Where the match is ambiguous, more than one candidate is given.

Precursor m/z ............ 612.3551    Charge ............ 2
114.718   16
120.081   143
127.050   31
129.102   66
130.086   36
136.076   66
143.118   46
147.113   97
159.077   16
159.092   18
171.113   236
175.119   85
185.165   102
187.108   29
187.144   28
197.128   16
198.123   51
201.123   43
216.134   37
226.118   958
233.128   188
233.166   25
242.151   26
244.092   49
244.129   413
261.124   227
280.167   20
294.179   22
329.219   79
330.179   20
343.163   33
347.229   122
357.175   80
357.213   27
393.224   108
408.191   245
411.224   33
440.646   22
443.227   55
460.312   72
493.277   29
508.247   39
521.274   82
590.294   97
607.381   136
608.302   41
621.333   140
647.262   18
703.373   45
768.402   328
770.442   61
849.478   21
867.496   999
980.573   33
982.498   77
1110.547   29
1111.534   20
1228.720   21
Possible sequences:
* GSVIPYFLSIK: 0.99
Theoretical neutral mass: 1222.6962 Da | Precursor error: -0.4 ppm | Matched intensity: 68% | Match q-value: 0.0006 | Order not shown by the fragments: G1-V3, S9-I10
Peaks accounted for: 120.081 [imm F] | 127.050 [b2-H2O] | 129.102 [y1-H2O] | 130.086 [y1-NH3] | 136.076 [imm Y] | 147.113 [y1] | 187.108 [internal SV] | 201.123 [internal LS] | 216.134 [a3] | 226.118 [b3-H2O] | 233.128 [internal PY-CO] | 244.129 [b3] | 261.124 [internal PY] | 329.219 [y3-H2O] | 347.229 [y3] | 357.213 [b4] | 408.191 [internal PYF] | 460.312 [y4] | 521.274 [internal IPYF] | 607.381 [y5] | 770.442 [y6] | 849.478 [y7-H2O] | 867.496 [y7] | 980.573 [y8]

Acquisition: Proteins were digested with trypsin. The mass spectrometer used for acquisition was Q Exactive. Where isotope peaks gave a fragment's charge, it was converted to its singly charged m/z.